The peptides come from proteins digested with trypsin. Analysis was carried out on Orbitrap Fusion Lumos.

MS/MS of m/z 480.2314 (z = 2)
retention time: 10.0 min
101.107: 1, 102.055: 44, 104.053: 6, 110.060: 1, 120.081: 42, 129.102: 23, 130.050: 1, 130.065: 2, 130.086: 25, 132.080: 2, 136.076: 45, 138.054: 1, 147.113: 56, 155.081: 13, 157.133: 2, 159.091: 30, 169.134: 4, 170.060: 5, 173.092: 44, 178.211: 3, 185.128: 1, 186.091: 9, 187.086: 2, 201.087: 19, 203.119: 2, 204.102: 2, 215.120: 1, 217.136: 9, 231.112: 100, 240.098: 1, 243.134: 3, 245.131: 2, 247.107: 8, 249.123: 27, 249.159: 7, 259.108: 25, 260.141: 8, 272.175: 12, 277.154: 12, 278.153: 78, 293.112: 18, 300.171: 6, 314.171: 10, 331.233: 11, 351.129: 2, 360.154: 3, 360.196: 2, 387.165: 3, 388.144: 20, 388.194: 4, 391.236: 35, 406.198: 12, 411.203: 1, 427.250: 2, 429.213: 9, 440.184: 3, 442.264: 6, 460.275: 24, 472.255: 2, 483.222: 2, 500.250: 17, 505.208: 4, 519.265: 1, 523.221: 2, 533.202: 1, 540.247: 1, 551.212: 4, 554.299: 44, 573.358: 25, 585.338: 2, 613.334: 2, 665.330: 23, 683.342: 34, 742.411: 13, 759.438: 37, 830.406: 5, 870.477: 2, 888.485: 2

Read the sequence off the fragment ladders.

The precursor m/z of 480.2314 at charge 2+ translates to a neutral mass of 958.448 Da.

With water plus a proton (19.018) as the starting point, the y ladder from the C-terminus reads:
y1 147.113: +128.095 = K
y2 278.153: +131.040 = M
y3 391.236: +113.083 = L/I
y4 554.299: +163.063 = Y
y5 683.342: +129.043 = E
y6 830.406: +147.064 = F
From the final y ion to the full peptide (MH+): 129.05 = E

The matched peptide reads EFEYLMK and has a calculated mass of 958.447 Da. The mass differences alone cannot distinguish L from I.

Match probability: 0.99
Annotation: 101.107 is imm. K, 102.055 is a1, 104.053 is imm. M, 120.081 is imm. F, 129.102 is y1-H2O, 130.086 is y1-NH3, 136.076 is imm. Y, 147.113 is y1, 217.136 is LM-CO internal, 245.131 is LM internal, 249.123 is a2, 249.159 is YL-CO internal, 259.108 is b2-H2O, 260.141 is y2-H2O, 277.154 is YL internal, 278.153 is y2, 293.112 is EY internal, 391.236 is y3, 406.198 is EYL internal, 440.184 is FEY internal, 551.212 is b4-H2O, 554.299 is y4, 665.330 is y5-H2O, 683.342 is y5, 830.406 is y6